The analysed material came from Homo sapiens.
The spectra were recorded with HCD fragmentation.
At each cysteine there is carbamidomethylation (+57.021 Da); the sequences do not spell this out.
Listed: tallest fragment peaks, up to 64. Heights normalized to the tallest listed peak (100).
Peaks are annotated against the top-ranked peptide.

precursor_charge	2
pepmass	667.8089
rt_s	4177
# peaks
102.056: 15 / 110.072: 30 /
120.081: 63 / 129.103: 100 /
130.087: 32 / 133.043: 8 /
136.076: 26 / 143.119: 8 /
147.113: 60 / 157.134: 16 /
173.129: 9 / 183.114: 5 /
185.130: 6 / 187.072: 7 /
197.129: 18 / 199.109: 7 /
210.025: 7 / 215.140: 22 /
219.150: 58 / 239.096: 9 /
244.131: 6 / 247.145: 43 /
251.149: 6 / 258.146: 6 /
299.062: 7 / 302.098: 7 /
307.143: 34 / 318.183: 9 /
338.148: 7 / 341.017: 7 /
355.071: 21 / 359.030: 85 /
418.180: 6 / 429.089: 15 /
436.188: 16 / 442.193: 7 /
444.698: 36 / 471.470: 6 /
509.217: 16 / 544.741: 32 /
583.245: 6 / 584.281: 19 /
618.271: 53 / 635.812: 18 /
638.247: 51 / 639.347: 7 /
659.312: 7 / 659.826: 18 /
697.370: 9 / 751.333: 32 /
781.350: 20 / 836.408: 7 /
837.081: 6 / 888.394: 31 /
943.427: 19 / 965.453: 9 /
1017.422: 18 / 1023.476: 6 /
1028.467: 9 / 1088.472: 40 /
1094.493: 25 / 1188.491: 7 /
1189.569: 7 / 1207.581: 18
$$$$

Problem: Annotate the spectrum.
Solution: y1 = 147.113, y2 = 307.143, y3 = 436.188, y5 = 638.247, y6 = 751.333, y7 = 888.394, y7++ = 444.698, y8 = 1017.422, y8++ = 509.217, y9 = 1088.472, y9++ = 544.741, y10++ = 618.271, b2 = 247.145, b3 = 318.183, b5 = 584.281, b6 = 697.370, b9 = 1028.467, b10 = 1188.491, y1-H2O = 129.103, y1-NH3 = 130.087, y3-H2O = 418.180, a2 = 219.150, int(HI) = 251.149, int(AEH) = 338.148, imm. E = 102.056, imm. H = 110.072, imm. F = 120.081, imm. C(cam) = 133.043

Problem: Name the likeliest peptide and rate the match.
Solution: VFAEHISDECK
How sure: 0.99